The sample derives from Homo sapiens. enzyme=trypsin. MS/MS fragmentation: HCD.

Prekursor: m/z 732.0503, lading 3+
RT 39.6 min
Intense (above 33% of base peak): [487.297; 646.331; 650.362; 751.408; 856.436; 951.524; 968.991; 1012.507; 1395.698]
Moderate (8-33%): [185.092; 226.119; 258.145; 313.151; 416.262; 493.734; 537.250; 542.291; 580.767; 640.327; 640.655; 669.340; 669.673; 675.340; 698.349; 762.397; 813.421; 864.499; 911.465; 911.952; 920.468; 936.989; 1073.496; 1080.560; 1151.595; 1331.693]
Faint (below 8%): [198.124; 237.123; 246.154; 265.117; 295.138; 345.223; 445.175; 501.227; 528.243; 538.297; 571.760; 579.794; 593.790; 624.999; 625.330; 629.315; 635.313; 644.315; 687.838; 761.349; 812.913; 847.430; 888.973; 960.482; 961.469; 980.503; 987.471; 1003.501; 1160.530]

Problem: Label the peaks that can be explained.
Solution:
- 246.154: y2
- 345.223: y3
- 416.262: y4
- 487.297: y5
- 650.362: y6
- 751.408: y7
- 864.499: y8
- 951.524: y9
- 1080.560: y10
- 1151.595: y11
- 1395.698: y13
- 698.349: y13(2+)
- 762.397: y14(2+)
- 812.913: y15(2+)
- 856.436: y16(2+)
- 920.468: y17(2+)
- 968.991: y18(2+)
- 646.331: y18(3+)
- 1012.507: y19(2+)
- 675.340: y19(3+)
- 258.145: b3
- 1331.693: y13-CH4SO
- 847.430: y16-H2O(2+)
- 911.465: y17-H2O(2+)
- 911.952: y17-NH3(2+)
- 936.989: y18-CH4SO(2+)
- 960.482: y18-NH3(2+)
- 980.503: y19-CH4SO(2+)
- 1003.501: y19-H2O(2+)
- 185.092: int SP
- 198.124: int PQ-CO
- 226.119: int PQ
- 237.123: int TY-CO
- 265.117: int TY
- 295.138: int SPQ-H2O
- 313.151: int SPQ
- 445.175: int PM[+15.9949]AE
- 542.291: int PQSTK
- 813.421: y15(2+) M+1

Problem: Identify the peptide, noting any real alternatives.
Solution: AVSPQSTKPM[+15.9949]AESITYAAVAR
P(correct): 99%
Close rivals: none